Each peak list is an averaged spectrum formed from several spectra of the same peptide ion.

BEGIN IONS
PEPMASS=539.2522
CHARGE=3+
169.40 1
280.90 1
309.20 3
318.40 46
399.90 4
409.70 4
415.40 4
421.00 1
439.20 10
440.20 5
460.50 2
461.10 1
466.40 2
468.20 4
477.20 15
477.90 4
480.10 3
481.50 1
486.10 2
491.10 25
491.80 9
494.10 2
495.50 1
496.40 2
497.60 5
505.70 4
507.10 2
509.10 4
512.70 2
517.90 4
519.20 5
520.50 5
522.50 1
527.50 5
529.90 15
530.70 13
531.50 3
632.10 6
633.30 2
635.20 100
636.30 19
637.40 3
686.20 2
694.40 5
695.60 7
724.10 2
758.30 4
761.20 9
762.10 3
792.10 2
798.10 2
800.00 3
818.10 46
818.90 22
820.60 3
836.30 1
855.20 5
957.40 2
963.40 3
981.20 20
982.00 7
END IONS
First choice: AQM(ox)DGLEGYPVYTR
Match confidence: 90%
Mods: oxidation on M3; Formula: C70H106N18O24S; Bonds covered: 6 of 13; Species: Escherichia coli
Peak assignments: 318.40 is y5++, 409.70 is b8++, 439.20 is y3, 491.10 is b9++ or a5, 519.20 is b5, 632.10 is b6, 635.20 is y5, 636.30 is y5 iso1, 761.20 is b7, 762.10 is b7 iso1, 818.10 is b8, 818.90 is b8 iso1, 855.20 is y7, 981.20 is b9

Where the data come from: Organism(s): Escherichia coli. Dissociation method: CID. Low-resolution MS/MS; allow 0.5 m/z on fragment masses.